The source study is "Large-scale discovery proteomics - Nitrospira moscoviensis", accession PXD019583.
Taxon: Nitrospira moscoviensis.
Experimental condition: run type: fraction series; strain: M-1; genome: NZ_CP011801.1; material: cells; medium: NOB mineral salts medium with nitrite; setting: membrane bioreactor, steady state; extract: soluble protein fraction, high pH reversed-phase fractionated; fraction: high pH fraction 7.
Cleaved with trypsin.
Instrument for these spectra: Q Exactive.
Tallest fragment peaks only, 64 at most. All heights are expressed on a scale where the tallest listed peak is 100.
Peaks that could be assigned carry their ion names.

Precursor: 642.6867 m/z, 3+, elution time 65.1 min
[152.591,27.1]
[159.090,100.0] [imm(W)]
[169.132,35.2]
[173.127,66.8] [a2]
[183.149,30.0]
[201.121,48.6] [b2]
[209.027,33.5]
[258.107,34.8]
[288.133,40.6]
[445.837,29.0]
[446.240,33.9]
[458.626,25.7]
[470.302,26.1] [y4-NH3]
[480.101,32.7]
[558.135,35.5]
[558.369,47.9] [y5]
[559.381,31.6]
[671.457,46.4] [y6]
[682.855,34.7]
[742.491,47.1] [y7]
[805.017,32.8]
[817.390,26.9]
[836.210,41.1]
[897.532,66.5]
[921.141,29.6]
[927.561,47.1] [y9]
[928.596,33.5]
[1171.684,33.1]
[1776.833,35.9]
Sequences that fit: {"VTWEQIGGQGQAIAAIRK": "good, 90%"}
PTMs: none | Matched intensity: 37% | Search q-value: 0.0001 | Protein: Putative ATPase, AAA family (NITMOv2_0800, A0A0K2G8G9) | Protein positions: 221-238 | Taxon: Nitrospira moscoviensis | Precursor neutral mass: 1925.038 Da | Order not fixed by the main ion series: V1-T2, W3-Q9, G10-Q11, A14-K18